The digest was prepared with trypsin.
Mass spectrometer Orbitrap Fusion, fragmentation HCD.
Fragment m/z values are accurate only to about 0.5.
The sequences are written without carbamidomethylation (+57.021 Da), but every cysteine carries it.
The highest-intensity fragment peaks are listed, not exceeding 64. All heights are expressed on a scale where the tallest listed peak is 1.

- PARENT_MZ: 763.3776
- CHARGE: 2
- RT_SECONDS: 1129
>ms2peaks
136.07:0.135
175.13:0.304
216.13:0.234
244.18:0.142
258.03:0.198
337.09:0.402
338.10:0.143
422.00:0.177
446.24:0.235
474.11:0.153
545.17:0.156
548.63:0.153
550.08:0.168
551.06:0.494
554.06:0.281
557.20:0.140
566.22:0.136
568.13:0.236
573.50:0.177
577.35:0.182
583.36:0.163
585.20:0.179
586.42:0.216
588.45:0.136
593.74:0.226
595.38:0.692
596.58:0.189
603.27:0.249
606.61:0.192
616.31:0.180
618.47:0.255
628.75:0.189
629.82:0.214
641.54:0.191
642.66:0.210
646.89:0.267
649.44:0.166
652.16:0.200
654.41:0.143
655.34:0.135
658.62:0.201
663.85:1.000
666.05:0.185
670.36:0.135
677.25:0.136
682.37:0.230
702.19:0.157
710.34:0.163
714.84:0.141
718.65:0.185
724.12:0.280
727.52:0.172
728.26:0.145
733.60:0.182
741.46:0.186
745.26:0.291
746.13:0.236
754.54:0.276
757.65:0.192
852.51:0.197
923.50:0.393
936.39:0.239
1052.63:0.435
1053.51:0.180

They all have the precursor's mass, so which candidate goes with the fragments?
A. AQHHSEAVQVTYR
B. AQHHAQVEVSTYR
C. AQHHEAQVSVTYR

Answer: C
A count of matched b and y ions gives 9 for A, 10 for B and 12 for C.

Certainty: very high, 99%
Assigned peaks: y11^2 663.85 | y10^2 595.38 | y9 1052.63 | b3 337.09 | y8 923.50 | y1 175.13 | parent-18^2 754.54 | b5 603.27 | a4 446.24 | y7 852.51 | y9 M+1 1053.51 | b5-18 585.20 | b4 474.11 | immonium Y 136.07